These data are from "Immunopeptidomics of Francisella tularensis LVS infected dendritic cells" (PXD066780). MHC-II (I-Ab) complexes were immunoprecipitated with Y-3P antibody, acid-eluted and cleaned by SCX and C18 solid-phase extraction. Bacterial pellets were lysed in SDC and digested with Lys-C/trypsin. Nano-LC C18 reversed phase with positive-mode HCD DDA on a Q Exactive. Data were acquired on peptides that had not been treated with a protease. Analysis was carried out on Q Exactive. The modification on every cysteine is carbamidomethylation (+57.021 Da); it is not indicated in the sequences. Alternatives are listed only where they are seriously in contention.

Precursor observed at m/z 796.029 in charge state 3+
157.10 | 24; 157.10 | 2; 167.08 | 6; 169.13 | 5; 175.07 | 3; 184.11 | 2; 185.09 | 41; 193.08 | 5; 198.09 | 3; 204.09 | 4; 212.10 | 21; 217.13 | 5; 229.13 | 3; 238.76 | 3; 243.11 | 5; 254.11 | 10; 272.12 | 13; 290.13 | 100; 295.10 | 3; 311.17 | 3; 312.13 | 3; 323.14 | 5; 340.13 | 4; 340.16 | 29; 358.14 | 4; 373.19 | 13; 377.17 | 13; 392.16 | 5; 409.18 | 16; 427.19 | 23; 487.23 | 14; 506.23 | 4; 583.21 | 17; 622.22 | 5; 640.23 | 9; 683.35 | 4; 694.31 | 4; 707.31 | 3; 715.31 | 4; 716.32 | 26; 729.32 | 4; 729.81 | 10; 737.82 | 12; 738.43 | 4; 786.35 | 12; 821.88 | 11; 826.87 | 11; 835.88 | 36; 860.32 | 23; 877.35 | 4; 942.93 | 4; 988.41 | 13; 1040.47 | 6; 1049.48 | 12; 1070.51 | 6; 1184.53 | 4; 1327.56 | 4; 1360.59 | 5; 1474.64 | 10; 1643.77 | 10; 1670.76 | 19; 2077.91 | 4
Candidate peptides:
1. GTDDGHGGYKPFQNPVPNQSPSS - confident
Modifications: none | Chemical formula: C102H148N30O37 | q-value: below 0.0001 | Protein match: Interleukin-4 receptor subunit alpha (Il4r, P16382) | Protein positions: 623-645 | Organism: Mus musculus
Peaks accounted for:
- 193.08: y2
- 290.13: y3
- 377.17: y4
- 716.32: y7
- 583.21: b6
- 640.23: b7
- 860.32: b9
- 988.41: b10
- 1360.59: b13
- 1474.64: b14
- 737.82: b14++
- 786.35: b15++
- 1670.76: b16
- 835.88: b16++
- 175.07: y2-H2O
- 272.12: y3-H2O
- 622.22: b7-H2O
- 340.13: b8-H2O++
- 826.87: b16-H2O++
- 157.10: SP-CO internal
- 167.08: SP-H2O internal
- 184.11: NP-CO internal
- 185.09: SP internal
- 212.10: NP internal
- 243.11: QN internal
- 311.17: NPV internal
- 340.16: QNP internal
- 373.19: PFQ internal
- 427.19: PNQS internal
- 487.23: PFQN internal
- 683.35: PFQNPV internal